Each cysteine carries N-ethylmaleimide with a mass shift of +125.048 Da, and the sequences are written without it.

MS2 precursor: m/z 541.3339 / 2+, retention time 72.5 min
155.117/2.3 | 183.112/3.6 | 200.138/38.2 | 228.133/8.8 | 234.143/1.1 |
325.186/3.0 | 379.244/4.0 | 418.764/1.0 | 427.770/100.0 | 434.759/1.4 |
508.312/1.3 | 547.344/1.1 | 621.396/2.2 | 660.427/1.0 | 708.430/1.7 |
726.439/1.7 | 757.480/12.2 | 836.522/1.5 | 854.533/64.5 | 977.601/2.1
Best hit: NLPPLSILSK
Est. probability: 0.99
PTMs: none; Chemical formula: C50H88N12O14; Theoretical neutral mass: 1080.6543 Da; Error: -1.0 ppm; Explained intensity: 95%; Backbone bonds with an ion: 5 of 9; From protein: Large ribosomal subunit protein mL43 (FGENESH: predicted gene_17.149, A0A0K3CSD2); Organism: Rhodotorula toruloides
Matched peaks: 234.143 [y2], 547.344 [y5], 660.427 [y6], 757.480 [y7], 379.244 [y7++], 854.533 [y8], 427.770 [y8++], 228.133 [b2], 325.186 [b3], 836.522 [y8-H2O], 418.764 [y8-H2O++], 200.138 [a2], 508.312 [internal-PPLSI], 621.396 [internal-PPLSIL]

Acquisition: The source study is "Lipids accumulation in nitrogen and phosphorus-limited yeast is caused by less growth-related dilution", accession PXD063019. The study's record names Yarrowia lipolytica and Rhodotorula toruloides. Sample conditions: strain: IFO0880; material: cells; method: label-free data-dependent acquisition, Orbitrap Fusion Lumos. Proteolytic enzyme: trypsin. Note that fragmentation was by HCD.